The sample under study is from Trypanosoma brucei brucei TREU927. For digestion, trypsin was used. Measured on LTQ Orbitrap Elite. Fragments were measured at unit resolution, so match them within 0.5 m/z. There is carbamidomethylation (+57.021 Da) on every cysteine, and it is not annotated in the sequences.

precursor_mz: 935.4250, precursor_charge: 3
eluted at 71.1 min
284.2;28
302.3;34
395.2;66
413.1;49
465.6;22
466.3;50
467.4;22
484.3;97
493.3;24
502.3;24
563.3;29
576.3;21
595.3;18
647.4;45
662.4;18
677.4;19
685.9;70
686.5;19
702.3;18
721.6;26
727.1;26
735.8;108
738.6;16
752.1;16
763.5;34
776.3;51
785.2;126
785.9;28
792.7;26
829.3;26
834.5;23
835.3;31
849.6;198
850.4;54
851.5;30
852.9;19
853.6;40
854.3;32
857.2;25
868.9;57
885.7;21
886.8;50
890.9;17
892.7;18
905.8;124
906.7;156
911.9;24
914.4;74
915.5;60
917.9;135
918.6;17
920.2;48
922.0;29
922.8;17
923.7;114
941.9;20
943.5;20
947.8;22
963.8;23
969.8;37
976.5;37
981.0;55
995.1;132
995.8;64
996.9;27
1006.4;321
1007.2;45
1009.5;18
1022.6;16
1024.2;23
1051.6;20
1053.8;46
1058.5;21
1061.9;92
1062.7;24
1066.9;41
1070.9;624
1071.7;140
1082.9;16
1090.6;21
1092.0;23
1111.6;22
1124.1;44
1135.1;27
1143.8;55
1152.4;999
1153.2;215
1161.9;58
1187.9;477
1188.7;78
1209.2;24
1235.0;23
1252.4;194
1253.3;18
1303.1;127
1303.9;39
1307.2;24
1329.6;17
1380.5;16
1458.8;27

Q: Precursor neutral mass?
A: The expression (m/z − 1.00728) × 3 evaluates to 2803.253 Da.

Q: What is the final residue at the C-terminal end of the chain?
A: Residue: arginine (R).

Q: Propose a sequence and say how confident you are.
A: EATEAYEEALEVVNSFHNWGESHR
Estimated probability: 99%

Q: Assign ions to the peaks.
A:
b3	302.3
b4-H2O	413.1
b5-H2O	484.3
b5	502.3
y12++	735.8
y13++	785.2
y14++	849.6
y15++	905.8
y17++	1006.4
y18-H2O++ or y18-NH3++	1061.9
y18++	1070.9
y19++	1152.4
y20++	1187.9
y21++	1252.4

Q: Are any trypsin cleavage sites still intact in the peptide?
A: It has none.